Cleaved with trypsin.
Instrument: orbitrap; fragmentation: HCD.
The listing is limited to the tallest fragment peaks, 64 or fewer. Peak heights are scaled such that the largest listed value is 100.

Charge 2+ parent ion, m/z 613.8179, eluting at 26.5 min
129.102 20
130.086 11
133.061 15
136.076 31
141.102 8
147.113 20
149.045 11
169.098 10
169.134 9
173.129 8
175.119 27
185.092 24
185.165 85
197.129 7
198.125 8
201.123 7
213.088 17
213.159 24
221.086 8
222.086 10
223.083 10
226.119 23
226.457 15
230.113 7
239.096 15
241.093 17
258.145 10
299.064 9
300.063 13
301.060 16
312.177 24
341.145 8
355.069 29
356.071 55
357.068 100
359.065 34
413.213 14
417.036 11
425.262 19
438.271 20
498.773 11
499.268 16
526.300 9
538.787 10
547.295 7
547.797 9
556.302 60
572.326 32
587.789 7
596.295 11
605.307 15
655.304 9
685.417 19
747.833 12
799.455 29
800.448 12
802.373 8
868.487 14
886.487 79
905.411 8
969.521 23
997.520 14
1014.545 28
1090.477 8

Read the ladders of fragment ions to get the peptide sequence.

The uncharged mass of the precursor at m/z 613.8179 (2+) is 1225.621 Da.

y series from the C-terminal end, starting value H2O + H+ (19.018):
y1 175.119: +156.101 = R
y2 312.177: +137.058 = H
y3 425.262: +113.085 = L/I
y4 572.326: +147.064 = F
y5 685.417: +113.091 = L/I
y6 799.455: +114.038 = N
y7 886.487: +87.032 = S
y8 1014.545: +128.058 = Q
End of the y ladder to MH+: 212.08 = a mass that would fit D + P

With a proton (1.007) as the starting point, the b ladder from the N-terminus reads:
b2 213.088: +212.081 = a mass that would fit D + P
b3 341.145: +128.057 = Q
b? 655.304: +314.159 = a mass that would fit K + W
b? 802.373: +147.069 = F
Difference between MH+ less water and the last b ion: 406.24 = an unresolved gap

From these steps alone: {212.081}QSNLFLHR. I and L are not distinguished.

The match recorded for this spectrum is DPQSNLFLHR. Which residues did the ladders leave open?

The gap of 212.081 is DP, calculated 212.080.
Peptide mass: 1225.620 Da (calculated).

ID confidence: 99%
Explained peaks:
175.119: y1
312.177: y2
425.262: y3
572.326: y4
685.417: y5
799.455: y6
886.487: y7
1014.545: y8
556.302: y9^2+
213.088: b2
341.145: b3
655.304: b6
802.373: b7
868.487: y7-H2O
997.520: y8-NH3
498.773: y8-H2O^2+
499.268: y8-NH3^2+
547.295: y9-H2O^2+
547.797: y9-NH3^2+
185.092: a2
605.307: prec-NH3^2+